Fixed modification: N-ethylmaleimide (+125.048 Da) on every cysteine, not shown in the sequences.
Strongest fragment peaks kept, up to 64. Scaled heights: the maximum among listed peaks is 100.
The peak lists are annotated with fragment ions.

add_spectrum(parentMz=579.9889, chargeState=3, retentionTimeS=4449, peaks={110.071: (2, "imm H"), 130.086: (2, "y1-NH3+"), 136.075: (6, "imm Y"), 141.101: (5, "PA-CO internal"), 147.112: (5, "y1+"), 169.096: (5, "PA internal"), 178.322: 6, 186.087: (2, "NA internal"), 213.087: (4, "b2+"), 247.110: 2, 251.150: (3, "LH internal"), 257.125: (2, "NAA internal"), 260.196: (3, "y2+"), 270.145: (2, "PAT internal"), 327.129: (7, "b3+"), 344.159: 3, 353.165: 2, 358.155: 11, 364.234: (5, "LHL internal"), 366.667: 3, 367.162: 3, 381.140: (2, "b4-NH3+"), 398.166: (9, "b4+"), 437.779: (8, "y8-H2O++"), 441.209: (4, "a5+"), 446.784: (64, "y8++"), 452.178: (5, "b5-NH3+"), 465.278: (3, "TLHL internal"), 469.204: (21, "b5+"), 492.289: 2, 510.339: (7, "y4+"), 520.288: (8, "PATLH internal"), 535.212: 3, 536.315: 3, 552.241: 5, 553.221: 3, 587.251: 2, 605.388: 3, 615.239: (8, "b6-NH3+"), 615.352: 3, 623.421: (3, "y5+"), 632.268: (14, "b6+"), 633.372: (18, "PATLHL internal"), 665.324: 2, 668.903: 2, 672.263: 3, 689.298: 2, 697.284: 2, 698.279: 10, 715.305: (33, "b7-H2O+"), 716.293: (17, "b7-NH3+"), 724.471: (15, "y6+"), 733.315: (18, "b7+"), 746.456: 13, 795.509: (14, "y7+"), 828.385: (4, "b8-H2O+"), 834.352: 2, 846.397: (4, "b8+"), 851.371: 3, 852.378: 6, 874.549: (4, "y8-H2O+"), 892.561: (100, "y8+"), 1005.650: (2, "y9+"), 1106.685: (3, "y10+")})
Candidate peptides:
* PDNAAYTIPATLHLIK: 99%
Modified residues: none
Chemical formula: C80H128N20O23
Calculated mass: 1736.9461 Da
Precursor mass error: -0.7 ppm
Intensity explained: 81%
Bonds covered: 13 of 15
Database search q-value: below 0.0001
Observed mass: 1736.945 Da
Stretches of unproven order: P1-D2, H13-L14

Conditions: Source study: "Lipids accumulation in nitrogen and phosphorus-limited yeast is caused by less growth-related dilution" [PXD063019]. Organisms in this study: Yarrowia lipolytica and Rhodotorula toruloides. Sample details: strain: IFO0880; material: cells; method: label-free data-dependent acquisition, Orbitrap Fusion Lumos. Protease used: trypsin. The experiment used HCD for fragmentation.